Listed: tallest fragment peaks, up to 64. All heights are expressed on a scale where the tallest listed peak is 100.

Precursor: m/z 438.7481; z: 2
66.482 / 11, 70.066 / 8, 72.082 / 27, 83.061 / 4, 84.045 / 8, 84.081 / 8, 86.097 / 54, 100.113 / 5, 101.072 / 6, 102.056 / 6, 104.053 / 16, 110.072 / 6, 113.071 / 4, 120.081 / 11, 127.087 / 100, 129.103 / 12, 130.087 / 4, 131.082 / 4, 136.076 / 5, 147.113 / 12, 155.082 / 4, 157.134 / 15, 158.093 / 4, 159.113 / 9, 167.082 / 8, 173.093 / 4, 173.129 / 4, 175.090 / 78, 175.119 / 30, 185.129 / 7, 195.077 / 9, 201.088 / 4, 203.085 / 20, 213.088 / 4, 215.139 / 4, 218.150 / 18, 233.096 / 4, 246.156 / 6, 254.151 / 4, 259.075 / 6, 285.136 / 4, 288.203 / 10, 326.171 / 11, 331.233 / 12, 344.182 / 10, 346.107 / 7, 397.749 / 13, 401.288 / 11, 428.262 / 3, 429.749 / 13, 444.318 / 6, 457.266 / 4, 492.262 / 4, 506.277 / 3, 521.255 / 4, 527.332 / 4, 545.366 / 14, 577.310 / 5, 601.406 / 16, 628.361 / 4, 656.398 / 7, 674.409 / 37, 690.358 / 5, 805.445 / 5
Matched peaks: y1 +K at 147.11, y2 +A at 218.15, y3 +L at 331.23, y4 +L at 444.32, y5 +T at 545.37, y6 +E at 674.41, y7 +M at 805.45, b2 +AM at 203.09, y1-H2O at 129.10, y1-NH3 at 130.09, y6-H2O at 656.40, a2 at 175.09, internal-ETL-H2O at 326.17, internal-ETL at 344.18, internal-ETLL at 457.27, immonium E-H2O at 84.05, immonium K-NH3 at 84.08, immonium L/I at 86.10, immonium E at 102.06, immonium M at 104.05
Rank 1: AMETLLAK
Certainty: firm, 99%
Modifications: none | Formula: C38H69N9O12S | Calculated monoisotopic mass: 875.4786 Da | Share of listed intensity explained: 45% | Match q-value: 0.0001 | Observed mass: 875.482 Da | Residues the ladder does not order: none

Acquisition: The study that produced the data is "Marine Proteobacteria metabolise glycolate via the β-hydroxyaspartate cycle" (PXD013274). Sample organism: Paracoccus denitrificans PD1222. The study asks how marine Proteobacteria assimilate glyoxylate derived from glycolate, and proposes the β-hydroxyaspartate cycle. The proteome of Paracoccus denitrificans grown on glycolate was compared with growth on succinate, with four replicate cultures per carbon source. Sample details: strain: PD1222; material: cells; time: mid-exponential phase; extract: SDS lysate, tryptic peptides (SP3). Protease used: trypsin. The data come from Q Exactive.